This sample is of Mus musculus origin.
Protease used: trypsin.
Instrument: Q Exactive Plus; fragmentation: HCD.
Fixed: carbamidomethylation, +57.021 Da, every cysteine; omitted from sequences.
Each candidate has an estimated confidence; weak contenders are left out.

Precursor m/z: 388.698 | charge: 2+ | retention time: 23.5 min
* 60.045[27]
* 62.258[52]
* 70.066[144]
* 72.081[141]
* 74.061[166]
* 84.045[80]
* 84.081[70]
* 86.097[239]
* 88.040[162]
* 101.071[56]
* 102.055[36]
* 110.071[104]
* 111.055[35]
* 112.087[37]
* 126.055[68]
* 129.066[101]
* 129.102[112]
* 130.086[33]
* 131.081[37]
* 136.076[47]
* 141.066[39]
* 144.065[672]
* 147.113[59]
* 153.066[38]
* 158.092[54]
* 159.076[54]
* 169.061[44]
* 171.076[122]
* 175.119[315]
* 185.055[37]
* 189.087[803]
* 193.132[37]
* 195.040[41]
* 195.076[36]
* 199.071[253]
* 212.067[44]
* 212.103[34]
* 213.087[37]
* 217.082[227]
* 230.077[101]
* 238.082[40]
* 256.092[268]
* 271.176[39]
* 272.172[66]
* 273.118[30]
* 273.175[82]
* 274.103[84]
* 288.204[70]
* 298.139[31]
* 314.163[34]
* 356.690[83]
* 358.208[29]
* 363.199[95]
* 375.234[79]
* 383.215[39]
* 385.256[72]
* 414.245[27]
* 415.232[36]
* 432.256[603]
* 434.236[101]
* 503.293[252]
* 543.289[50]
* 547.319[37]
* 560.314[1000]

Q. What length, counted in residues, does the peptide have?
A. It has 8 residues.

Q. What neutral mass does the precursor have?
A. Neutral mass = 2 × (m/z − 1.00728) = 775.381 Da.

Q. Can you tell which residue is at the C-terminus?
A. Arginine (R)

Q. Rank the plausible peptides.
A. DTGAGSIR
P(correct): 99%
Alternative assignments: none

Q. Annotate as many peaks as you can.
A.
  60.05 imm(S)
  74.06 imm(T)
  86.10 imm(L/I)
  88.04 a1
  101.07 internal GA-CO
  112.09 imm(R-NH3)
  129.07 internal GA
  131.08 internal TG-CO
  141.07 internal TG-H2O
  158.09 y1-NH3
  159.08 internal TG
  175.12 y1
  189.09 a2
  199.07 b2-H2O
  217.08 b2
  256.09 b3-H2O
  271.18 y2-NH3
  273.12 internal GAGS
  274.10 b3
  288.20 y2
  358.21 y3-NH3
  375.23 y3
  414.25 y4-H2O
  415.23 y4-NH3
  432.26 y4
  503.29 y5
  543.29 y6-NH3
  560.31 y6